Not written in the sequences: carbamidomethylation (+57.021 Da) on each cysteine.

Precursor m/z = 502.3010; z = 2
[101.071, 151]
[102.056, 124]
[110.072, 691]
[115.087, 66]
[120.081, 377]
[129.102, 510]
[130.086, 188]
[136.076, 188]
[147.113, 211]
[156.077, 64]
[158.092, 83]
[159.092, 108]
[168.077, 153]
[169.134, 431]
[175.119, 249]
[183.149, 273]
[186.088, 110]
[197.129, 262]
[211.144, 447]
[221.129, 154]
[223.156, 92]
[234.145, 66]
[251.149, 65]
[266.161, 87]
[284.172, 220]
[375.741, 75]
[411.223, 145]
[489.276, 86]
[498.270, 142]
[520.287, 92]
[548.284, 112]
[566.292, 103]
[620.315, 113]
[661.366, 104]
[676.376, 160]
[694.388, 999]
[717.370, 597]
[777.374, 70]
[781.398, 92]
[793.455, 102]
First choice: LPVPVVDHK
ID confidence: almost certain, 99%
PTMs: none
Precursor error: +1.2 ppm
Matched intensity: 60%
Cleavages seen: 5 of 8
Protein: Tripartite motif-containing protein 3 (TRIM3, O75382)
Species: Homo sapiens
What each peak is: 694.39 is y6 | 110.07 is immonium H | 129.10 is y1-18 | 211.14 is b2 | 169.13 is internal PV-28 | 183.15 is a2 | 197.13 is internal PV | 284.17 is y2 | 147.11 is y1 | 130.09 is y1-17 | 676.38 is y6-18 | 411.22 is internal PVVD | 498.27 is y4 | 548.28 is internal PVVDH | 793.46 is y7 | 266.16 is y2-18

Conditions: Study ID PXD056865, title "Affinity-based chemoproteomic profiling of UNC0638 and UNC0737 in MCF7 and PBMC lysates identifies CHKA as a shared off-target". Source species: Homo sapiens. Experimental condition: strain: MCF7; material: whole cell lysate; extract: affinity pull-down on immobilised UNC0965 (biotinylated UNC0638). The digest was prepared with trypsin. Data were collected on Q Exactive. Fragments with a clear isotope pattern were recalculated as singly charged ions.